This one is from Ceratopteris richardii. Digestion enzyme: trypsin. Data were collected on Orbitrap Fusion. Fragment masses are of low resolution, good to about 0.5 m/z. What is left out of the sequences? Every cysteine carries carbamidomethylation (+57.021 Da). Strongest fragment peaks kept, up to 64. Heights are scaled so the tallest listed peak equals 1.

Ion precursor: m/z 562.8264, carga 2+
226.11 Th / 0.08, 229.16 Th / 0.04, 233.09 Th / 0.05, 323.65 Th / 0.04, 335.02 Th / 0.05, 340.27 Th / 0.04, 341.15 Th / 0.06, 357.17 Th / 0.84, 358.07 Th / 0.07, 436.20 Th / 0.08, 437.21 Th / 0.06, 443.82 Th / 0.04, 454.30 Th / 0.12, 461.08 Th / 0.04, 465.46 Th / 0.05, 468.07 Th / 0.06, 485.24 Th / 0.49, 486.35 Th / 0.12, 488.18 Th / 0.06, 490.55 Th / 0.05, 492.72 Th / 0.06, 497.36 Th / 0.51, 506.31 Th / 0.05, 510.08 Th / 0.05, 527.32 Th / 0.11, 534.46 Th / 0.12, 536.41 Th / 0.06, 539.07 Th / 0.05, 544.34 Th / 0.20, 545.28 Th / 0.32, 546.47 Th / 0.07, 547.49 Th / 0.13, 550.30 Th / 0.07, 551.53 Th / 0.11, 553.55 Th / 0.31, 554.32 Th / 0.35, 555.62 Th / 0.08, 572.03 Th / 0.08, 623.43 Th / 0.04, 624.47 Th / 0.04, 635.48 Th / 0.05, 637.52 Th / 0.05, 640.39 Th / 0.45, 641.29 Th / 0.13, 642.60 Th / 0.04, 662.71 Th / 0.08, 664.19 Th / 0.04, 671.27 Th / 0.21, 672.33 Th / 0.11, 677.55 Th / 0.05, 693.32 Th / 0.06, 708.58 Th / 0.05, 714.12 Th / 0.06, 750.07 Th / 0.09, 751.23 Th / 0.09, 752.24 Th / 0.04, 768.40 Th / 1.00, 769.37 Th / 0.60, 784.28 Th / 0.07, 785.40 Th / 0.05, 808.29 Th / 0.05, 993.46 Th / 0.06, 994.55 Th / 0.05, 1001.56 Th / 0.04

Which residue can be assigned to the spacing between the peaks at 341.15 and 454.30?
The step is 113.15; leucine or isoleucine (L/I) has residue mass 113.08 and matches it.

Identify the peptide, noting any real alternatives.
QVLIWQPQL (confidence 99%)

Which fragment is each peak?
b6 768.40; y3 357.17; b6 iso1 769.37; y4 485.24; b5 640.39; precursor-18^2 553.55; y5 671.27; b5 iso1 641.29; y4 iso1 486.35; b4 454.30; y5 iso1 672.33; b4-18 436.20; y3 iso1 358.07; b3 341.15; b8 993.46

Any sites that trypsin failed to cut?
No missed cleavages.

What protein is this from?
FAD-binding FR-type domain-containing protein (KP509_26G038500, A0A8T2RK59), residues 371 to 379.

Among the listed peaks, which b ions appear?
b3, b4, b5, b6 and b8.